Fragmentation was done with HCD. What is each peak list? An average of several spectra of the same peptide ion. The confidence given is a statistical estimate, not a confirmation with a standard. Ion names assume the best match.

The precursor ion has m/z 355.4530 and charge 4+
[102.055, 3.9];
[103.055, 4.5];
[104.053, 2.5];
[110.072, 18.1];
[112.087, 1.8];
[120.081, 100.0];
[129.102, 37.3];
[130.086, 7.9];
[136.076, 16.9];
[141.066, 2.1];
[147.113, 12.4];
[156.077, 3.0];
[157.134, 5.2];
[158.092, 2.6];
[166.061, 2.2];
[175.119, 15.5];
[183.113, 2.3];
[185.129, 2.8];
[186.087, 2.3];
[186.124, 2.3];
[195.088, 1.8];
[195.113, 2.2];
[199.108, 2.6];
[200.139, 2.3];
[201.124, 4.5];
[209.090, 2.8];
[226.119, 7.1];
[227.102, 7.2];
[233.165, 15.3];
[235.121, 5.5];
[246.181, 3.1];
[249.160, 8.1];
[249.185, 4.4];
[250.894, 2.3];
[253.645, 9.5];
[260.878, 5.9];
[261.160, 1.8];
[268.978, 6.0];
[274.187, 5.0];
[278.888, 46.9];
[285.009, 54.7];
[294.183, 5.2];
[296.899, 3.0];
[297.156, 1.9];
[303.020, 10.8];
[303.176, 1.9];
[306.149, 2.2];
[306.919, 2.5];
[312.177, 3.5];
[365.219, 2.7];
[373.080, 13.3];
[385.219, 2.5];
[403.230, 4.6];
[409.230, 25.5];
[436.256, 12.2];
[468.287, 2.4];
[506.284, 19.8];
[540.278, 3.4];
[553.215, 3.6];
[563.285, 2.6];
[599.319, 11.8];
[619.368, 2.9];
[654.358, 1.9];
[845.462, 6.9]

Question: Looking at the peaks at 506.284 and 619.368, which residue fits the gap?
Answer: The separation is 113.084, consistent with leucine or isoleucine (L/I) at residue mass 113.084.

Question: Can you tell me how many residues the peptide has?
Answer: Number of residues: 12.

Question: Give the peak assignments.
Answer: 120.081 [F immonium]; 409.230 [y3]; 506.284 [y4]; 110.072 [H immonium]; 175.119 [y1]; 233.165 [a2]; 253.645 [y4²⁺]; 845.462 [y7]; 102.055 [E immonium]; 312.177 [y2]; 619.368 [y5]; 158.092 [y1-NH3]; 468.287 [KPEL internal]; 654.358 [b6-NH3]; 261.160 [b2]; 112.087 [R-NH3 immonium]

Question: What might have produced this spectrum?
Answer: FLANKPELPPHR
Estimated probability: 0.99